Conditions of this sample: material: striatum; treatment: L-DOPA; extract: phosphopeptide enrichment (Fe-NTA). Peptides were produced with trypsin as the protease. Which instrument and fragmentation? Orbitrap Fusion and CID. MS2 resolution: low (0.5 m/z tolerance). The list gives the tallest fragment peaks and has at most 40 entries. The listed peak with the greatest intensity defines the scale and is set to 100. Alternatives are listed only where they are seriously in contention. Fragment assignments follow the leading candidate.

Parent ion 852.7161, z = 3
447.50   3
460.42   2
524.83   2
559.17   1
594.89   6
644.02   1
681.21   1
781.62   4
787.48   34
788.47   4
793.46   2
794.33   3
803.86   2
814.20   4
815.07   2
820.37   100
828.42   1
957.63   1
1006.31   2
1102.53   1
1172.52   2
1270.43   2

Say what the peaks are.
447.50,y2 +AK(tmt)
524.83,y5^2 +EK(tmt)D
794.33,y10^2
1270.43,b10
594.89,y7-98^2
1172.52,b10-98
1006.31,b15-98^2
820.37,precursor-98^3

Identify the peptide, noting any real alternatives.
(tmt)-AEEGGES(ph)EGDAS(ph)EK(tmt)DAK(tmt)
Match probability: 0.99

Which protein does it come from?
17S U2 SnRNP complex component HTATSF1 (Htatsf1, Q8BGC0), residues 435 to 451.

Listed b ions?
b10.

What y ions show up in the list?
y2, y5 and y10.